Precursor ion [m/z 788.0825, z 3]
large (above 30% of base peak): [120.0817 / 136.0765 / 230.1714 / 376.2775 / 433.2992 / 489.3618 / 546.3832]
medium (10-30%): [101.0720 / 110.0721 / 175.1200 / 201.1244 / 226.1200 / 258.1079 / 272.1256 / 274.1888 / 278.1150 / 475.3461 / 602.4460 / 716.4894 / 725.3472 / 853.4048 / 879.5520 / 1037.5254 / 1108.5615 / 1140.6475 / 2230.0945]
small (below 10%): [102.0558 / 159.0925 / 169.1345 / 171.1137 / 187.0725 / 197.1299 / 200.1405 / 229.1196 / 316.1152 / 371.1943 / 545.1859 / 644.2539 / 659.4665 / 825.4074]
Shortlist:
- VNDDEAVAGEVGVDIYNLIK[+229.1629]: high
PTMs: a TMT 6/10/11-plex tag on K20; Formula: C101[13C]4H169N24[15N]O36; Theoretical neutral mass: 2361.2267 Da; Precursor mass error: -0.4 ppm; Bonds covered: 6 of 19; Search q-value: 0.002; Protein match: DNA-directed RNA polymerase subunit beta (rpoB, Q0K606); Measured neutral mass: 2361.226 Da
Interpreted peaks:
ion	m/z
imm E	102.06
imm Y	136.08
tag ion	230.17
int AGE	258.11
int GVD	272.13
int DEA	316.12
int EAVA	371.19
y1	376.28
y2	489.36
y3	602.45
b6	644.25
y4	716.49
y5	879.55

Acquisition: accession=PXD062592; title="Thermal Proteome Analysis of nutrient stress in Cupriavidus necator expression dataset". Source species: Cupriavidus necator H16. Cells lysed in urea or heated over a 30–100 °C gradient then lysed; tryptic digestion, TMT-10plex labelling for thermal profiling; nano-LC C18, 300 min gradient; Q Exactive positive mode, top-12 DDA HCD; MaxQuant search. Sample conditions: strain: H16; material: cells. The protease here was trypsin. The instrument in this experiment was Q Exactive. Peaks come from MaxQuant's processed lists, in which most multiply charged fragments are given as 1+.